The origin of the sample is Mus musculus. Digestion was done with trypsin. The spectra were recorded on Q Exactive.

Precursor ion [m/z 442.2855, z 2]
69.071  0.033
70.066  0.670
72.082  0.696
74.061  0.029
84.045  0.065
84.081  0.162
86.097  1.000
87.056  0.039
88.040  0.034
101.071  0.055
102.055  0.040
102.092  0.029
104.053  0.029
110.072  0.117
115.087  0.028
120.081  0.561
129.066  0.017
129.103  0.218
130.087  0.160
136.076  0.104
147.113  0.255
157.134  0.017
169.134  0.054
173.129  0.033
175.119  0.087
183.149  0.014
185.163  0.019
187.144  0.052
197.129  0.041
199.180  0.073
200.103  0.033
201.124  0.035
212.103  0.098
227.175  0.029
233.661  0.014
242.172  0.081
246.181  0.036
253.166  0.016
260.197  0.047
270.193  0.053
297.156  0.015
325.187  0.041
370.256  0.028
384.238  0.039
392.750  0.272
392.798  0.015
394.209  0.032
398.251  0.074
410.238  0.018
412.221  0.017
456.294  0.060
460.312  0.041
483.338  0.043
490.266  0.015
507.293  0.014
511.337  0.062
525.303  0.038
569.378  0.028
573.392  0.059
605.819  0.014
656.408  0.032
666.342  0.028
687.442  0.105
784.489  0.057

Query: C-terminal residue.
Lysine, written K.

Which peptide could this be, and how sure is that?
{"VPNLSLIK": "99%"}

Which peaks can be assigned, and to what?
immonium P 70.07, immonium V 72.08, immonium K-NH3 84.08, immonium L/I 86.10, immonium N 87.06, y1-H2O 129.10, y1-NH3 130.09, y1 147.11, a2 169.13, int LS-CO 173.13, b2 197.13, int LI-CO 199.18, int LS 201.12, int PN 212.10, int LI 227.18, y2 260.20, int PNL 325.19, y7-NH3++ 384.24, y7++ 392.75, int PNLS 412.22, y4 460.31, int PNLSL 525.30, y5 573.39, y6 687.44, y7 784.49

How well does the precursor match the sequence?
Error +2.9 ppm vs. calculated m/z 442.2842.